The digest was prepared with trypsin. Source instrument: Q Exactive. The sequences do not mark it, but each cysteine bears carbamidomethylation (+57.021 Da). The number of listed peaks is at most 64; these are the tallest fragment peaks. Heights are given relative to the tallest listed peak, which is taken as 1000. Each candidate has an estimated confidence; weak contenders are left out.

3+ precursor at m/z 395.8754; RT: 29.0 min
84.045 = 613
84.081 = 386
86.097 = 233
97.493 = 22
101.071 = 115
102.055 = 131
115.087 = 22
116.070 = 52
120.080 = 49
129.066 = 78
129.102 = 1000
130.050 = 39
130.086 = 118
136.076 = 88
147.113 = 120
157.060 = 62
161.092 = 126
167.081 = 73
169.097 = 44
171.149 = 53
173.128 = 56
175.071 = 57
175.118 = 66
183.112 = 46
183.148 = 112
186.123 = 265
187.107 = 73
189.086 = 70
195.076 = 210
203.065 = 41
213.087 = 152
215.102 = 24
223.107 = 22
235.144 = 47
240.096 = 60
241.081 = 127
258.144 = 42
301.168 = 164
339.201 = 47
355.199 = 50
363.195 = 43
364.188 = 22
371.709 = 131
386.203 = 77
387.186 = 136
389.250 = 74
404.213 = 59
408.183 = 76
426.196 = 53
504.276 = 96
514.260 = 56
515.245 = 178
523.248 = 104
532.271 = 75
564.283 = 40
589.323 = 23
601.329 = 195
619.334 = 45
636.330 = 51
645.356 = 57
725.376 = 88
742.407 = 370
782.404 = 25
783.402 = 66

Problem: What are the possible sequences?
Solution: EEGKPLQQEK
Confidence in the match: 99%

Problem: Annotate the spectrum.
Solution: Imm-E-H2O at 84.045 | Imm-K-NH3 at 84.081 | Imm-L/I at 86.097 | Imm-Q at 101.071 | a1 at 102.055 | y1-H2O at 129.102 | y1-NH3 at 130.086 | y1 at 147.113 | b2-H2O at 241.081 | y2-H2O at 258.144 | int(PLQ) at 339.201 | y6-NH3²⁺ at 363.195 | y6²⁺ at 371.709 | y3-H2O at 386.203 | y3-NH3 at 387.186 | y3 at 404.213 | b4-H2O at 426.196 | y4-H2O at 514.260 | y4-NH3 at 515.245 | b5-H2O at 523.248 | y4 at 532.271 | b6-H2O at 636.330 | y5 at 645.356 | y6-NH3 at 725.376 | y6 at 742.407 | b7 at 782.404

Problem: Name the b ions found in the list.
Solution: b7.

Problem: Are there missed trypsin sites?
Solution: No site was missed.